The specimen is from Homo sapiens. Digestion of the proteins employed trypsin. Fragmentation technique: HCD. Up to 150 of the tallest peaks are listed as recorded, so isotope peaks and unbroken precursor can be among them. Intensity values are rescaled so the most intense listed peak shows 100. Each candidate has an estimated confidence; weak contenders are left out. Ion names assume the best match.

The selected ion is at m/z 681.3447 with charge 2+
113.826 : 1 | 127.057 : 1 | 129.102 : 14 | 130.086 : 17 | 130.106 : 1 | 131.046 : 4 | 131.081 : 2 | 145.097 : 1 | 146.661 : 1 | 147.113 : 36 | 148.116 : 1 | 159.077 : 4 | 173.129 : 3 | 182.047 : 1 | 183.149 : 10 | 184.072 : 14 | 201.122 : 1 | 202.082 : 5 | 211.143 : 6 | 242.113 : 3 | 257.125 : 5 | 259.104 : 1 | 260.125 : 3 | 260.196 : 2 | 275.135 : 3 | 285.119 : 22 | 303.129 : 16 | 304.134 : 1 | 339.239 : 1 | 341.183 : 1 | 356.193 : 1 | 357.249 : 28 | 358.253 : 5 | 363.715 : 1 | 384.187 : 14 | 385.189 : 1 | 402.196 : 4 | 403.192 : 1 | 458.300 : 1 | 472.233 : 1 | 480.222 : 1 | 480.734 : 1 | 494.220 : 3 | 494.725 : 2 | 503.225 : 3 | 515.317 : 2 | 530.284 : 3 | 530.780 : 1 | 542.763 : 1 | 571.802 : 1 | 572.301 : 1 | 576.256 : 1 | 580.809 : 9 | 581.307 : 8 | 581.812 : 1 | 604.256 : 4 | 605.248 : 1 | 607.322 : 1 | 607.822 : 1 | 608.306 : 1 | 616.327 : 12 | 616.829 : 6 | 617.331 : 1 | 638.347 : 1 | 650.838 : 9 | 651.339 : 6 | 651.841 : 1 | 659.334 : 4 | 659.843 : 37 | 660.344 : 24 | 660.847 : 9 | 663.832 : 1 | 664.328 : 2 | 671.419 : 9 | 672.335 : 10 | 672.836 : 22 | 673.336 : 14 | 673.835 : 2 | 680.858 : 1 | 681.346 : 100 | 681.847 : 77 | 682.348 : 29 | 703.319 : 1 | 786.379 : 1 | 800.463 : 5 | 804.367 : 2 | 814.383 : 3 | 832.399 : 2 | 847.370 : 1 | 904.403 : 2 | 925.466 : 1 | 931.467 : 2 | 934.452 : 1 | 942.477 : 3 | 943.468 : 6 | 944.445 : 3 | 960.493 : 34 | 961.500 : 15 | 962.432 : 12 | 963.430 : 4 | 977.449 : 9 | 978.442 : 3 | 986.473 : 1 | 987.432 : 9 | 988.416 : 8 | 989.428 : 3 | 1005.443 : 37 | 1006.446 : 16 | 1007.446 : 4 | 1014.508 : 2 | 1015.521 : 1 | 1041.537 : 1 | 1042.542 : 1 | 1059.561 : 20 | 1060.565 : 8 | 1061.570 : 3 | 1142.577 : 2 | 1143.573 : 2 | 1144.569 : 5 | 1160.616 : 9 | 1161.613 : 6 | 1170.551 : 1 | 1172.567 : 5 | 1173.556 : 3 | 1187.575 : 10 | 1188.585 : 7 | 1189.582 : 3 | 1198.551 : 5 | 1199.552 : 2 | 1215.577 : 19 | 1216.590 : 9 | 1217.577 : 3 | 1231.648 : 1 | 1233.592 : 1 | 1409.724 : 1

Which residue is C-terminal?
Lysine, symbol K.

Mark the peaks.
m/z 129.102: y1-H2O+
m/z 130.086: y1-NH3+
m/z 130.106: y1-H2O+ 13C
m/z 131.046: b1+
m/z 131.081: int. GT-CO
m/z 147.113: y1+
m/z 148.116: y1+ 13C
m/z 159.077: int. GT
m/z 173.129: int. TV-CO
m/z 183.149: int. PI-CO
m/z 184.072: b2-H2O+
m/z 201.122: int. TV
m/z 202.082: b2+
m/z 211.143: int. PI
m/z 260.196: y2+
m/z 275.135: a3+
m/z 285.119: b3-H2O+
m/z 303.129: b3+
m/z 304.134: b3+ 13C
m/z 339.239: y3-H2O+
m/z 357.249: y3+
m/z 358.253: y3+ 13C
m/z 384.187: b4-H2O+
m/z 385.189: b4-H2O+ 13C
m/z 402.196: b4+
m/z 458.300: y4+
m/z 472.233: y8-NH3++
m/z 494.220: b9-H2O++
m/z 494.725: b9-H2O++ 13C
m/z 503.225: b9++
m/z 515.317: y5+
m/z 530.284: y9++
m/z 530.780: y9++ 13C
m/z 571.802: y10-H2O++
m/z 572.301: y10-H2O++ 13C
m/z 580.809: y10++
m/z 581.307: y10++ 13C
m/z 581.812: y10++ 13C2
m/z 607.322: y11-H2O++
m/z 607.822: y11-H2O++ 13C
m/z 616.327: y11++
m/z 616.829: y11++ 13C
m/z 617.331: y11++ 13C2
m/z 671.419: y6+
m/z 672.335: parent-H2O++
m/z 672.836: parent-NH3++
m/z 673.336: parent-NH3++ 13C
m/z 673.835: parent-NH3++ 13C2
m/z 681.346: parent++
m/z 681.847: parent++ 13C
m/z 682.348: parent++ 13C2
m/z 800.463: y7+
m/z 847.370: b7+
m/z 942.477: y8-H2O+
m/z 943.468: y8-NH3+
m/z 960.493: y8+
m/z 961.500: y8+ 13C
m/z 977.449: a9+
m/z 987.432: b9-H2O+
m/z 988.416: b9-NH3+
m/z 989.428: b9-NH3+ 13C
m/z 1005.443: b9+
m/z 1006.446: b9+ 13C
m/z 1007.446: b9+ 13C2
m/z 1042.542: y9-NH3+
m/z 1059.561: y9+
m/z 1060.565: y9+ 13C
m/z 1061.570: y9+ 13C2
m/z 1143.573: y10-NH3+
m/z 1160.616: y10+
m/z 1161.613: y10+ 13C
m/z 1198.551: b11-NH3+
m/z 1199.552: b11-NH3+ 13C
m/z 1215.577: b11+
m/z 1216.590: b11+ 13C
m/z 1231.648: y11+

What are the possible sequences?
* [Carbamyl]-SATVC[Carbamidomethyl]ERGTPIK [99%]